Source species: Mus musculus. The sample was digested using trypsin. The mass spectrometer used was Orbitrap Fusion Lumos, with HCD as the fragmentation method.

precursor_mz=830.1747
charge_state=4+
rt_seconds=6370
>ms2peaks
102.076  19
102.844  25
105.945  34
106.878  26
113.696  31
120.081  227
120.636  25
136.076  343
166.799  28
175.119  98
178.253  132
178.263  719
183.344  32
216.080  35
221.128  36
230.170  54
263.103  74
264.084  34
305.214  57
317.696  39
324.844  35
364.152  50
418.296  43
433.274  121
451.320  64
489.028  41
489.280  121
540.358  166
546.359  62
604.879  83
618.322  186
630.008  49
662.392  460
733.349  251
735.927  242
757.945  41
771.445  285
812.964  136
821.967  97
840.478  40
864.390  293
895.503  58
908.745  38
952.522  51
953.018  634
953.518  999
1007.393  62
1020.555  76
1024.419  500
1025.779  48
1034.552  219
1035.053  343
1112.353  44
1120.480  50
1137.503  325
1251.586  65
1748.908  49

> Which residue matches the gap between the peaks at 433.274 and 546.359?
Gap of 113.085 observed, consistent with residue mass 113.084 for leucine or isoleucine (L/I).

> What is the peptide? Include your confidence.
[TMTpro]-QITK[TMTpro]EDFATFDYILC[Carbamidomethyl]MDESNLR
Match probability: 0.99

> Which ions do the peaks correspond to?
b11 2+ isotope 953.518, b11 2+ 953.018, y8 1024.419, b6 2+ 662.392, Y immonium 136.076, b12 2+ isotope 1035.053, y9 1137.503, y7 864.390, b8 2+ 771.445, y6 733.349, b7 2+ 735.927, F immonium 120.081, b12 2+ 1034.552, y5 618.322, b4 2+ 540.358, b9-H2O 2+ 812.964, y4 489.280, b1 433.274, y1 175.119, b9 2+ 821.967, b5 2+ 604.879, internal DF 263.103, y8-NH3 1007.393, b2 546.359, b10 2+ 895.503, intact tag 305.214, internal TFD 364.152, y9-NH3 1120.480